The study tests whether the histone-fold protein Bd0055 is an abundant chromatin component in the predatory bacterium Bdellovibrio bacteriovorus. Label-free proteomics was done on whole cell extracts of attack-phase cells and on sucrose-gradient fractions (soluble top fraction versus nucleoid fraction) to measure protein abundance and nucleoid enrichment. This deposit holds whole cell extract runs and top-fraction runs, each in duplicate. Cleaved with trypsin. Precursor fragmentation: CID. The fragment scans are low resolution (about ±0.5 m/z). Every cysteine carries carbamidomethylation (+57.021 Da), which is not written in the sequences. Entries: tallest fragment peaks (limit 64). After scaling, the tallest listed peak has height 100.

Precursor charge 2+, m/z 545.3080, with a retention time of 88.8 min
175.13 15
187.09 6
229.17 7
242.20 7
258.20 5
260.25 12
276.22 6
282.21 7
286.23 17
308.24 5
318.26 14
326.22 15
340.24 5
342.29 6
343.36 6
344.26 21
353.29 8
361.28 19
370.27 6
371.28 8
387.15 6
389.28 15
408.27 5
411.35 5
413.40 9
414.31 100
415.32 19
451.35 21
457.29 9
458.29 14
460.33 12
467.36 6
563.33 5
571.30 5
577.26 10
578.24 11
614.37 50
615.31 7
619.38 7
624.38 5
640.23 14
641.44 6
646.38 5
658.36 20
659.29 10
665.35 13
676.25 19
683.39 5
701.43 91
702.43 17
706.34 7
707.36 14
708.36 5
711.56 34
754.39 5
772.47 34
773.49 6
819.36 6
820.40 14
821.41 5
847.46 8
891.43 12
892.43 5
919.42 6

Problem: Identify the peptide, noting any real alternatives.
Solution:
#1 LGFASSIPAAR (confidence 99%)

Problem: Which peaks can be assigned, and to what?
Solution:
y4: 414.31
y7: 701.43
y6: 614.37
y8: 772.47
b7-H2O: 658.36
y4 M+1: 415.32
a4: 361.28
y7 M+1: 702.43
b4: 389.28
y1: 175.13
b5-H2O: 458.29
b3: 318.26
y9++: 460.33
b7-H2O M+1: 659.29
b4-H2O: 371.28
y6 M+1: 615.31
y2-NH3: 229.17
b8: 773.49
y7-H2O: 683.39
b6: 563.33
y8-H2O: 754.39

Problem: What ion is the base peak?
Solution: Identity of m/z 414.31: y4 - the last 4 residues (PAAR), charge 1+.

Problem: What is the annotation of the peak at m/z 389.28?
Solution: The peak at m/z 389.28 is assigned to b4, which represents the first 4 residues (LGFA), charge 1+.

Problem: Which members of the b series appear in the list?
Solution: b3, b4, b6 and b8.